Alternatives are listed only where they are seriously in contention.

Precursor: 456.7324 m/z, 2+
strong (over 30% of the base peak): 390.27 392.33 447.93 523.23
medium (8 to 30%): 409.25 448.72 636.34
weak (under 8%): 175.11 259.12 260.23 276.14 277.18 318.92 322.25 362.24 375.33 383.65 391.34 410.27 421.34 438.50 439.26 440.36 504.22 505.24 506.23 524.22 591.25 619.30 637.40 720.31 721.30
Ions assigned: 175.11 (y_1), 322.25 (y_2), 409.25 (y_3), 523.23 (y_4), 636.34 (y_5), 392.33 (y_6++), 277.18 (b_2), 390.27 (b_3), 504.22 (b_4), 591.25 (b_5), 506.23 (y_4-NH3), 259.12 (b_2-H2O), 720.31 (b_6-H2O), 362.24 (a_3), 447.93 (precursor-H2O++), 391.34 (b_3 13C), 410.27 (y_3 13C), 524.22 (y_4 13C), 637.40 (y_5 13C)
What it could be:
1. [Acetyl]-SFLNSFR (0.99)
Chemical formula: C42H61N11O12; Calculated monoisotopic mass: 911.4501 Da; Backbone bonds with an ion: 6 of 6; Observed mass: 911.450 Da

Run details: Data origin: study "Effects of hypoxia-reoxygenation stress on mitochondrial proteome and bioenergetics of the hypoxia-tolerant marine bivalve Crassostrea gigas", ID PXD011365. Taxon: Magallana gigas. Gill mitochondria isolated; total proteins separated by 1D PAGE and in-gel trypsin digested (LTQ Orbitrap Classic), or phosphoproteins enriched with Pro-Q Diamond, short 1D PAGE cleanup, in-gel digestion, StageTips; C18 nanoLC, data-dependent CID MS/MS on LTQ Orbitrap Velos. Recorded for this sample: material: gill mitochondria; extract: phosphoprotein-enriched mitochondrial proteins. Digest: trypsin. Ions fragmented via CID. Fragment masses are of low resolution, good to about 0.5 m/z.